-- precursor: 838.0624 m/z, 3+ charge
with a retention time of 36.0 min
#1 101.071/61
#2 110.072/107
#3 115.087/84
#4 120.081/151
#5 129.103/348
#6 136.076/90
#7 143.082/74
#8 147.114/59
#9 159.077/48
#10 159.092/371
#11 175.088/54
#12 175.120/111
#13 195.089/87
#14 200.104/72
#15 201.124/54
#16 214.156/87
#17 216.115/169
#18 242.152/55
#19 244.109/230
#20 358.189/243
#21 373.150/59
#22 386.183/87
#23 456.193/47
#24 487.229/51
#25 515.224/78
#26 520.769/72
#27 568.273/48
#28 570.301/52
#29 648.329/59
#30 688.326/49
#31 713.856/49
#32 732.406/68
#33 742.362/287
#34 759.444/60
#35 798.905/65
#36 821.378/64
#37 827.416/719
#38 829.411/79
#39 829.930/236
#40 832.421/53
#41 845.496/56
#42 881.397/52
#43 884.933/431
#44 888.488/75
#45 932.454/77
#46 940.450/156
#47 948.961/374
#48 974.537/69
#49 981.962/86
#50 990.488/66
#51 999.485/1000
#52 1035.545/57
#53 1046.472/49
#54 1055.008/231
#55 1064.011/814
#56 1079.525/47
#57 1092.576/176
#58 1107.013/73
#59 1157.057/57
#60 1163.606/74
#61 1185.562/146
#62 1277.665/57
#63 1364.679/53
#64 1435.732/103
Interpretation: AAGWETQDGLGMFVEQGREQFR - secure, 99%
Mods: none
Theoretical neutral mass: 2511.1601 Da
Precursor error: +2.1 ppm
Bonds covered: 12 of 21
Protein: Shikimate dehydrogenase (NADP(+)) (aroE, Q72FU8)
Residues: 258-279
Protein's organism: Nitratidesulfovibrio vulgaris
Peak assignments:
175.12: y1
648.33: y10^2+
713.86: y11^2+
742.36: y12^2+
798.91: y13^2+
827.42: y14^2+
884.93: y15^2+
948.96: y16^2+
999.49: y17^2+
1064.01: y18^2+
1157.06: y19^2+
1185.56: y20^2+
143.08: b2
200.10: b3
386.18: b4
515.22: b5
1277.67: y10-H2O
940.45: y16-NH3^2+
990.49: y17-H2O^2+
1055.01: y18-H2O^2+
115.09: a2
358.19: a4
487.23: a5
216.12: int. GW-CO
244.11: int. GW
373.15: int. GWE
101.07: imm(Q)
120.08: imm(F)
159.09: imm(W)
Likely also present: QIASNAGFEGSIVVER/2 at m/z 838.94, with b2 242.15, y7 759.44, y8 888.49, y10 1092.58, y11 1163.61, y13 1364.68, y14 1435.73

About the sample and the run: Species listed for the study: Nitratidesulfovibrio vulgaris str. Hildenborough and Methanococcus maripaludis S2. The sample: material: whole cells; medium: CCMA medium, anaerobic, 37 °C; time: stationary phase. Protein digestion was performed with trypsin. Mass spectrometer Orbitrap Exploris 480, fragmentation HCD.